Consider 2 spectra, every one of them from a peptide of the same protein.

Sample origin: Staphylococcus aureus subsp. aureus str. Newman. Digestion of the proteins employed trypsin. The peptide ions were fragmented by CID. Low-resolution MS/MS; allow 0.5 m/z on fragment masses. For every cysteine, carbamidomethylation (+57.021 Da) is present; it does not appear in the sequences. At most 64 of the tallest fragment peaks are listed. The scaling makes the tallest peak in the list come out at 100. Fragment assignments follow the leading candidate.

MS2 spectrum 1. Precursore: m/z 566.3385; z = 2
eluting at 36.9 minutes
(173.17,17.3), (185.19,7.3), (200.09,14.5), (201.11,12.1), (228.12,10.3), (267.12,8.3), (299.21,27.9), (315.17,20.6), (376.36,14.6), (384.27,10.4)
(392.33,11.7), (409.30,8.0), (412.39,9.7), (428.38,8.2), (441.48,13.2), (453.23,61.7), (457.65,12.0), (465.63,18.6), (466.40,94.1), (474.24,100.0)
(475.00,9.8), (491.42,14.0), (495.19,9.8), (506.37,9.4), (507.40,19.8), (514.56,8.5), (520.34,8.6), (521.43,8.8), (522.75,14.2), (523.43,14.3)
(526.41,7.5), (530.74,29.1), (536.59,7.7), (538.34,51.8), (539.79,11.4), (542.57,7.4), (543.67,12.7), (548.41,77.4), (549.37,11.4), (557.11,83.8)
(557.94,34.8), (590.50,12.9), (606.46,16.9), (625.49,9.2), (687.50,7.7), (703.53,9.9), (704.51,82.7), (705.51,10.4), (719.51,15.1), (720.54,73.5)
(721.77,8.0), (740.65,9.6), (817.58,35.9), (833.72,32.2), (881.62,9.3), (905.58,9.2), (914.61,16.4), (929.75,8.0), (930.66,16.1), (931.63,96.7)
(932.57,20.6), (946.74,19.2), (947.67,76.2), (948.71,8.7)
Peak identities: y(3)+ = 392.33, y(4)+ = 507.40, y(5)+ = 606.46, y(6)+ = 720.54, y(7)+ = 833.72, y(8)+ = 947.67, y(8)++ = 474.24, b(2)+ = 185.19, b(3)+ = 299.21, b(4)+ = 412.39, b(5)+ = 526.41, b(6)+ = 625.49, y(6)-NH3+ = 703.53, y(8)-H2O+ = 929.75, y(8)-NH3+ = 930.66, a(4)+ = 384.27, prec-H2O++ = 557.11, y(8)+ M+1 = 948.71
Assignment: AININVDTK[+8.0142]K[+8.0142] [confident, 99%]

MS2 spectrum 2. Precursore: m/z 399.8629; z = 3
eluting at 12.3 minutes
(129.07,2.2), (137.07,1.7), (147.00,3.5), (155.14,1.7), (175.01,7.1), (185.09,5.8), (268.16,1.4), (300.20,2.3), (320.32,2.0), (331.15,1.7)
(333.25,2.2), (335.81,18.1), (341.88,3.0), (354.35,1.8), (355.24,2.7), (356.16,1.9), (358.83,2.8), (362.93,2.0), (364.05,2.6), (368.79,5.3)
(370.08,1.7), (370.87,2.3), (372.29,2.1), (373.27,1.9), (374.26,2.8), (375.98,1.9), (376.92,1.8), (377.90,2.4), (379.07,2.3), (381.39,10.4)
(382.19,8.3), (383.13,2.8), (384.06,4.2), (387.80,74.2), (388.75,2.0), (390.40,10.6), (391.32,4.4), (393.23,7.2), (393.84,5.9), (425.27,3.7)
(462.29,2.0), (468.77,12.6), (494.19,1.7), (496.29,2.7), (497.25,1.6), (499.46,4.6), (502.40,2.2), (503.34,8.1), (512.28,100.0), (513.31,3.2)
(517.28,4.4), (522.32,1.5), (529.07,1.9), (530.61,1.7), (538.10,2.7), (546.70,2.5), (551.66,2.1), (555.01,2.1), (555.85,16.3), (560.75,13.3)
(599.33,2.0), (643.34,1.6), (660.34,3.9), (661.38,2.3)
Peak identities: y(7)++ = 425.27, y(8)++ = 468.77, y(9)++ = 512.28, y(10)++ = 555.85, b(2)+ = 175.01, y(9)-H2O++ = 503.34
Assignment: SSSSLHHGYSK[+8.0142] [confident, 99%]

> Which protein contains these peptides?
65 kDa membrane protein (NWMN_1872, A6QIG2).

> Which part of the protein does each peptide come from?
SSSSLHHGYSK (38-48), AININVDTKK (139-148).

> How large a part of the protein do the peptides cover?
They cover 21 of 584 residues (4%).